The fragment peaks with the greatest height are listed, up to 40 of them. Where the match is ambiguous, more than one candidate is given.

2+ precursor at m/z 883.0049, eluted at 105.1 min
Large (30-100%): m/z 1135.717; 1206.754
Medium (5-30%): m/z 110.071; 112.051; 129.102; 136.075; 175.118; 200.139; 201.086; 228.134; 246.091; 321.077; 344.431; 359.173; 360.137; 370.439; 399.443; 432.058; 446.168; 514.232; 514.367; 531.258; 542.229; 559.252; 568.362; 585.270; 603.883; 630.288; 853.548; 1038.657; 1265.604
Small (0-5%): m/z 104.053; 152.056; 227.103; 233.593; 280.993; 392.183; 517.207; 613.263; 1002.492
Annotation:
1135.717 → y10+
1206.754 → y11+
853.548 → y7+
446.168 → b4+
201.086 → b2+
559.252 → b5+
175.118 → y1+
531.258 → a5+
568.362 → y10++
228.134 → int(NI)
1038.657 → y9+
359.173 → int(MNI)
542.229 → b5-NH3+
246.091 → int(MN)
603.883 → y11++
514.367 → y4+
630.288 → b6+
200.139 → int(NI-CO)
104.053 → immonium M
613.263 → b6-NH3+
Hits:
- AEMNIAPGKPLELLLR	99%
Formula: C79H137N21O22S
Monoisotopic mass: 1763.9968 Da
Precursor mass error: -0.9 ppm
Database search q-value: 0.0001

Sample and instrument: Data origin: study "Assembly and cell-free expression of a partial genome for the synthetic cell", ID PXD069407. Protease for the digest: trypsin. The instrument used was Q Exactive.